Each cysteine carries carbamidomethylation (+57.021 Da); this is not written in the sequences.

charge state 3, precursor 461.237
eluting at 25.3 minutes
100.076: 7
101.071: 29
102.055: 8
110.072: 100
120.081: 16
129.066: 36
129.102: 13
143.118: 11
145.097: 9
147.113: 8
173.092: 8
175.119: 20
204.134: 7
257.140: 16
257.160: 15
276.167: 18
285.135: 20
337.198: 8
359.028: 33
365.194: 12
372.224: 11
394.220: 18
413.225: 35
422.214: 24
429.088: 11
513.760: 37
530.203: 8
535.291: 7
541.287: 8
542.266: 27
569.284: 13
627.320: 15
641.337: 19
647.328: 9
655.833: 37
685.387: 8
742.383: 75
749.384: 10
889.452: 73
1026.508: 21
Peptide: AGGGIHFTVEHTR (99%)
Modified residues: none
Calculated mass: 1380.6898 Da
Bonds covered: 10 of 12
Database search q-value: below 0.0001
Source protein: Probable imidazolonepropionase (amdhd1, A0A8P4KDE5)
Residues: 115-127
Protein's organism: Dicentrarchus labrax
Measured neutral mass: 1380.689 Da
Residues the ladder does not order: G3-I5
What each peak is: 175.119 (y1); 276.167 (y2); 413.225 (y3); 542.266 (y4); 641.337 (y5); 742.383 (y6); 889.452 (y7); 1026.508 (y8); 513.760 (y8²⁺); 627.320 (y11²⁺); 655.833 (y12²⁺); 129.066 (b2); 101.071 (a2); 257.140 (internal-HF-CO); 285.135 (internal-HF); 365.194 (internal-GGIH); 102.055 (imm. E); 110.072 (imm. H); 120.081 (imm. F)

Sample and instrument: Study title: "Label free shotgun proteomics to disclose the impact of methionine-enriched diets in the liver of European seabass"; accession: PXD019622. The material is from Dicentrarchus labrax. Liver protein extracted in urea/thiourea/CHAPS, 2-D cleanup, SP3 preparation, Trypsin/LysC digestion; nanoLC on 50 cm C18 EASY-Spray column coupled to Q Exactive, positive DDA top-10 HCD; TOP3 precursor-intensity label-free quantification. The sample: material: liver; time: 85 days of feeding. enzyme=trypsin. Instrument = Q Exactive.